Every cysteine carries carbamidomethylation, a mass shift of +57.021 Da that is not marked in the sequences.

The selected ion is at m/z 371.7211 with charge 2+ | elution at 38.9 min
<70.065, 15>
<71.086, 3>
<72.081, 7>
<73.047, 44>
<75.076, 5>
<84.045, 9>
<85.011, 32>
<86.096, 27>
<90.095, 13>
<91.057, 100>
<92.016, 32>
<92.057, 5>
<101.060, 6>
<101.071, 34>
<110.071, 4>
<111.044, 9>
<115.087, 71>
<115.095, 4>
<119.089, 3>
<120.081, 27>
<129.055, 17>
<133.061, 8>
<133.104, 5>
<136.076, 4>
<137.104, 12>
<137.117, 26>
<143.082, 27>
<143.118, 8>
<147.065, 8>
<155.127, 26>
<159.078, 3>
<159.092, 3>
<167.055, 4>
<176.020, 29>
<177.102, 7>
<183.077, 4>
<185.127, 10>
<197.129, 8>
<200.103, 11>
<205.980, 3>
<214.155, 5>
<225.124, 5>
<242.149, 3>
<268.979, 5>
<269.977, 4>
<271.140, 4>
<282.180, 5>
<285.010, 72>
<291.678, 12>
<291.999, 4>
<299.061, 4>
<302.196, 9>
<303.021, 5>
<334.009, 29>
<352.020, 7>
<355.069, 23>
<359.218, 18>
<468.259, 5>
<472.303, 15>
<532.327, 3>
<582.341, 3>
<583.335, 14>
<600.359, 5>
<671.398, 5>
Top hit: AAQLGFK(+8)
Match probability: 99%
PTMs: a heavy SILAC label on K7; Elemental formula: C28[13C]6H55N7[15N]2O9; Monoisotopic mass: 741.4265 Da; Bonds covered: 6 of 6; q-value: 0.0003; From protein: Dihydrolipoyl dehydrogenase, mitochondrial (DLD, P09622); Position in protein: 60-66; Species: Homo sapiens; Measured neutral mass: 741.428 Da; Residues the ladder does not order: none
Peak labels:
- 84.045: imm Q-NH3
- 86.096: imm L/I
- 101.071: imm Q
- 115.087: a2
- 120.081: imm F
- 137.117: y1-H2O
- 143.082: b2
- 155.127: y1
- 271.140: b3
- 302.196: y2
- 359.218: y3
- 472.303: y4
- 583.335: y5-NH3
- 600.359: y5
- 671.398: y6

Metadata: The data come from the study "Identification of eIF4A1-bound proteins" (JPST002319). The material is from Homo sapiens. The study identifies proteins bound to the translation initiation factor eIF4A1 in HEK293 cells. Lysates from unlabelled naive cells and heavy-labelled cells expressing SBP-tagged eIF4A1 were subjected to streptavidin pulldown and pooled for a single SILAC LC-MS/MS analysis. Sample details: strain: HEK293; material: cells; extract: streptavidin pulldown; silac mix: light naive cells vs heavy SBP-tagged eIF4A1-expressing cells. The protein sample was treated with trypsin for digestion. Which instrument? Q Exactive.